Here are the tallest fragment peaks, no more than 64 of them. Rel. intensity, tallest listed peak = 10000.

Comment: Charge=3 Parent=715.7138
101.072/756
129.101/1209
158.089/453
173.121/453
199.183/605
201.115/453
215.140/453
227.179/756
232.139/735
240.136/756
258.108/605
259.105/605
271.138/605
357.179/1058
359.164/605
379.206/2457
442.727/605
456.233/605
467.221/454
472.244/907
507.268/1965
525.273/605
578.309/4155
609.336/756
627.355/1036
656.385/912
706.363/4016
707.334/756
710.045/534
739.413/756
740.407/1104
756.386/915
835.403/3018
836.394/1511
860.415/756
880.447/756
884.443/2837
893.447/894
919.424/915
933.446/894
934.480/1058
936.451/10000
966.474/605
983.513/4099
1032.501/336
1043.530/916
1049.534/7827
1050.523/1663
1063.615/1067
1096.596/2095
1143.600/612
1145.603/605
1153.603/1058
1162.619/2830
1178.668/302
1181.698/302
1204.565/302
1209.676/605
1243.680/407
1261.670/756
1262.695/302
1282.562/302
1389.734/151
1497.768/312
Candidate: EKAAQVEQVLLTEQAQFGR (confidence 0.95)
Chemical formula: C93H153N27O31
Calculated monoisotopic mass: 2144.1226 Da
Precursor mass error: -1.4 ppm
Explained intensity: 71%
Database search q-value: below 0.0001
Residues the ladder does not order: E1-V6, G18-R19
Annotated peaks:
- 936.451: y(8)
- 1049.534: y(9)
- 578.309: y(5)
- 983.513: b(9)
- 706.363: y(6)
- 835.403: y(7)
- 884.443: b(8)
- 1162.619: y(10)
- 379.206: y(3)
- 1096.596: b(10)
- 507.268: y(4)
- 357.179: internal QVE
- 627.355: b(6)
- 756.386: b(7)
- 919.424: y(8)-NH3
- 240.136: b(2)-H2O
- 609.336: b(6)-H2O
- 1261.670: y(11)
- 232.139: y(2)
- 258.108: internal EQ
- 271.138: internal AAQ
- 442.727: b(8)++
- 525.273: y(9)++
- 966.474: b(9)-NH3
- 1145.603: y(10)-NH3
- 1209.676: b(11)
- 710.045: p-NH3+++
- 158.089: y(1)-NH3
- 215.140: internal LT
- 1243.680: y(11)-H2O
- 1032.501: y(9)-NH3
- 1389.734: y(12)

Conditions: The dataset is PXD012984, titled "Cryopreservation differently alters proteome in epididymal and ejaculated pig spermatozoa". The sample was sourced from Sus scrofa domesticus. Recorded for this sample: material: spermatozoa. The proteins were cleaved with trypsin. Data acquired on TripleTOF 5600.